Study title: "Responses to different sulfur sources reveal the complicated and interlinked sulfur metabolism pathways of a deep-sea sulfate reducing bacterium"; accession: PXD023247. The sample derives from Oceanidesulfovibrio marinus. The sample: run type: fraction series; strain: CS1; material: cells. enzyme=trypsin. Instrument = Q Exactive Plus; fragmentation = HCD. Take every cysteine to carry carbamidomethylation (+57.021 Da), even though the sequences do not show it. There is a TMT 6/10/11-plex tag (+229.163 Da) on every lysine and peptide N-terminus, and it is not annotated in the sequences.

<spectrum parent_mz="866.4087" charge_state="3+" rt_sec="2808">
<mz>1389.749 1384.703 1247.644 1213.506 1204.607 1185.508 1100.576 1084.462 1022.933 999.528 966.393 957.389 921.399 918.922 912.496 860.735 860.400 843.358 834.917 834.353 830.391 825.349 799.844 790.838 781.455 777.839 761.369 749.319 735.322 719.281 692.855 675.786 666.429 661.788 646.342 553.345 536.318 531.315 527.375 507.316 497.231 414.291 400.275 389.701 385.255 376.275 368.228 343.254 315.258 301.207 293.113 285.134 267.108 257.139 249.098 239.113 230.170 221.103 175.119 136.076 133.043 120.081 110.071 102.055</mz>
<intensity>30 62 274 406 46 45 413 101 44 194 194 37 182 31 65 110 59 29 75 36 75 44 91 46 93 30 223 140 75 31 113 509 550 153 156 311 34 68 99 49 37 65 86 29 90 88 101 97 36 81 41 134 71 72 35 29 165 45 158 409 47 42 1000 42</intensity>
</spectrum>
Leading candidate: AVMDDCYEHFTSMDLPAPLR
Confidence: 99%
Mods: only the fixed ones; Intensity explained: 88%; Cleavages seen: 17 of 19; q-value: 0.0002; Protein: Dissimilatory-type sulfite reductase subunit beta (dsrB, A0A6P1ZKV4); Measured neutral mass: 2596.204 Da; Order not fixed by the main ion series: P16-A17, P18-L19
Peaks accounted for: 175.119 -> y1 | 385.255 -> y3 | 553.345 -> y5 | 666.429 -> y6 | 781.455 -> y7 | 912.496 -> y8 | 999.528 -> y9 | 1100.576 -> y10 | 1247.644 -> y11 | 1384.703 -> y12 | 692.855 -> y12 2+ | 918.922 -> y15 2+ | 301.207 -> b1 | 400.275 -> b2 | 531.315 -> b3 | 646.342 -> b4 | 761.369 -> b5 | 921.399 -> b6 | 1084.462 -> b7 | 1213.506 -> b8 | 675.786 -> b9 2+ | 749.319 -> b10 2+ | 799.844 -> b11 2+ | 843.358 -> b12 2+ | 966.393 -> b14 2+ | 1022.933 -> b15 2+ | 368.228 -> y3-NH3 | 536.318 -> y5-NH3 | 830.391 -> y14-NH3 2+ | 790.838 -> b11-H2O 2+ | 834.353 -> b12-H2O 2+ | 957.389 -> b14-H2O 2+ | 1185.508 -> a8 | 860.400 -> p-H2O 3+ | 860.735 -> p-NH3 3+ | 239.113 -> int. EH-CO | 249.098 -> int. EH-H2O | 257.139 -> int. HF-CO | 267.108 -> int. EH | 285.134 -> int. HF | 293.113 -> int. YE | 102.055 -> Imm-E | 110.071 -> Imm-H | 120.081 -> Imm-F | 133.043 -> Imm-C(cam) | 136.076 -> Imm-Y | 230.170 -> cleaved tag